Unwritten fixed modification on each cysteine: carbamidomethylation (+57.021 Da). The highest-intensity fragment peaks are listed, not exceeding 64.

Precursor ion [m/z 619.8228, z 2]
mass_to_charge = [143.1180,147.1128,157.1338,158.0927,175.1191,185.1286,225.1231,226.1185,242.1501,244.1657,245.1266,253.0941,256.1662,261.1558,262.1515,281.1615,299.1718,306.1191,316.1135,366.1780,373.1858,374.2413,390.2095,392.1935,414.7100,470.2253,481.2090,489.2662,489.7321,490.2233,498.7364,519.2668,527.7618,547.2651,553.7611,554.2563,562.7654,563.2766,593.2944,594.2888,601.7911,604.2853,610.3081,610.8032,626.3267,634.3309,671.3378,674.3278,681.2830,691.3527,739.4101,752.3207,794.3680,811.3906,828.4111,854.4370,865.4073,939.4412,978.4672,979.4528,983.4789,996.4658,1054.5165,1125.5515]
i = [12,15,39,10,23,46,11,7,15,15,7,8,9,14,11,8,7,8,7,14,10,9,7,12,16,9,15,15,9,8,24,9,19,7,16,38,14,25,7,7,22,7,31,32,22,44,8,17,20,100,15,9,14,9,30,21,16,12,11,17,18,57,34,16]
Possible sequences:
  LAAEDLHDINK 0.99
Modifications: none; Chemical formula: C53H87N15O19; Intensity explained: 31%; Backbone bonds with an ion: 10 of 10; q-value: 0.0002; Precursor neutral mass: 1237.631 Da; Order taken from the database: none
Assigned peaks: y1+ 147.1128, a2+ 157.1338, b2+ 185.1286, b3+ 256.1662, y2+ 261.1558, internal AED 316.1135, internal DLH 366.1780, y3+ 374.2413, y4+ 489.2662, y9++ 527.7618, y10++ 563.2766, y5+ 626.3267, y6+ 739.4101, y7+ 854.4370, b8+ 865.4073, y8+ 983.4789, y9+ 1054.5165, y10+ 1125.5515

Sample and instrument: The sample comes from Arabidopsis thaliana. Sample conditions: strain: Columbia-0; material: germinating seeds; genotype: wild type; extract: total protein, chloroform/methanol precipitation, tryptic digest. Proteolysis: trypsin. These are HCD spectra acquired on Q Exactive HF.